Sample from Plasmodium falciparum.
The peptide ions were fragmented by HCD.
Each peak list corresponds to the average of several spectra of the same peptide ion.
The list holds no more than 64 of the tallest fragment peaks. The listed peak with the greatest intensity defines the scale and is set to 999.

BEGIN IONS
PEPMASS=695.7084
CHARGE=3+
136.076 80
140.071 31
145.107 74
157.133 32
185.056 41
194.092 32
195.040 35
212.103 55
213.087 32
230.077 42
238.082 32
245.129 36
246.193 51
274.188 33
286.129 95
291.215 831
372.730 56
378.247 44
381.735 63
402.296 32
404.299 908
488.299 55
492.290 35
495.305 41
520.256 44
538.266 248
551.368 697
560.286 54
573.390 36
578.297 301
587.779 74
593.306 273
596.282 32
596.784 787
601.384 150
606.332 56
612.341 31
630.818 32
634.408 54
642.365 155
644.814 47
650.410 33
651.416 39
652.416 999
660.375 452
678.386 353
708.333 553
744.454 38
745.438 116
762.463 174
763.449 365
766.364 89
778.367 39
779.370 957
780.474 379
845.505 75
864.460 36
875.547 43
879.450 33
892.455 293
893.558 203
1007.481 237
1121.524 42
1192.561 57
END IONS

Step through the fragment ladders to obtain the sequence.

The precursor's neutral mass is 2084.103 Da, given m/z 695.7084 and charge 3+.

The y ions, taken from the C-terminus, build up from water plus a proton (19.018):
y1 291.215: +272.197 = K(+144.10)
y2 404.299: +113.084 = L/I
y3 551.368: +147.069 = F
y4 652.416: +101.048 = T
y5 780.474: +128.058 = Q
y6 893.558: +113.084 = L/I
Intact peptide (MH+) less the final y ion: 1191.55 = an unresolved gap

b fragments, read from the N-terminus, starting with one proton (1.007):
b? 593.306: +592.299 = an unresolved gap
b? 708.333: +115.027 = D
b? 779.370: +71.037 = A
b? 892.455: +113.085 = L/I
b? 1007.481: +115.026 = D
b? 1121.524: +114.043 = N
b? 1192.561: +71.037 = A

Combined: (592.299 Da)DALDNALQTFLK[iTRAQ4plex]. These steps give only the mass of each gap. L is written for L/I.

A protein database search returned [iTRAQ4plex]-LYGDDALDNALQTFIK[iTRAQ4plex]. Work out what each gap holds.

Gap 592.299 -> [iTRAQ4plex]-LYGD (592.298)
Total: 2084.103 Da calculated, 2084.103 Da from the precursor.

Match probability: 0.99
Labelled peaks:
136.08	imm. Y
145.11	intact tag
230.08	int DN
274.19	y(1)-17
291.22	y(1)
381.74	y(5)-18^2
404.30	y(2)
551.37	y(3)
593.31	b(4)
634.41	y(4)-18
652.42	y(4)
708.33	b(5)
762.46	y(5)-18
763.45	y(5)-17
779.37	b(6)
780.47	y(5)
864.46	a(7)
875.55	y(6)-18
892.46	b(7)
893.56	y(6)
1007.48	b(8)
1121.52	b(9)
1192.56	b(10)